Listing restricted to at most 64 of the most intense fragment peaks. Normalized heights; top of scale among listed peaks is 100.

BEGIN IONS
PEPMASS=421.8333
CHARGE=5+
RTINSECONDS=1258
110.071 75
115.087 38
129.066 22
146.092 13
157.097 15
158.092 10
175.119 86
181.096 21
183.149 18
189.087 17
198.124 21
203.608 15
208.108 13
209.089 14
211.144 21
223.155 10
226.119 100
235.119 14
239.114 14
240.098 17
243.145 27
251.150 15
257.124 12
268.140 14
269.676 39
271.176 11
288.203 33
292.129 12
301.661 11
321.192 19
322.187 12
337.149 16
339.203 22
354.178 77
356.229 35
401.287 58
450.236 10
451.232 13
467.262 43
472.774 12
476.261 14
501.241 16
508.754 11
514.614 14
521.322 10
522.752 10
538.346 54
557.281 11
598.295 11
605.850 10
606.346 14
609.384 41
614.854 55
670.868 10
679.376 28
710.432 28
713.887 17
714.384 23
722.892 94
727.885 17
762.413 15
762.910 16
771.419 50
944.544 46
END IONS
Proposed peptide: LPQQPPSEQRPHTAHLLR (confident, 99%)
Modified residues: none; Molecular formula: C92H149N31O26; Precursor mass error: +0.5 ppm; Matched intensity: 78%; Bonds covered: 14 of 17
Ions assigned: 110.071 H immonium, 158.092 y1-NH3, 175.119 y1, 183.149 a2, 198.124 internal PQ-CO, 211.144 b2, 223.155 internal HL-CO, 226.119 internal PQ, 235.119 internal PH, 239.114 internal HT, 251.150 internal HL, 257.124 internal QQ, 269.676 y4++, 271.176 y2-NH3, 288.203 y2, 321.192 b3-H2O, 322.187 internal AHL, 339.203 b3, 354.178 internal PQQ, 401.287 y3, 450.236 b4-NH3, 451.232 internal PQQP, 467.262 b4, 472.774 y8++, 501.241 internal SEQR, 514.614 y13+++, 521.322 y4-NH3, 538.346 y4, 598.295 internal PSEQR, 605.850 y10-H2O++, 606.346 y10-NH3++, 609.384 y5, 614.854 y10++, 670.868 y11-NH3++, 679.376 y11++, 710.432 y6, 713.887 y12-H2O++, 714.384 y12-NH3++, 722.892 y12++, 762.413 y13-H2O++, 762.910 y13-NH3++, 771.419 y13++, 944.544 y8

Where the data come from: The sample: run type: standard. Fragmentation method: HCD. No biological sample was used; the peptides were synthesised.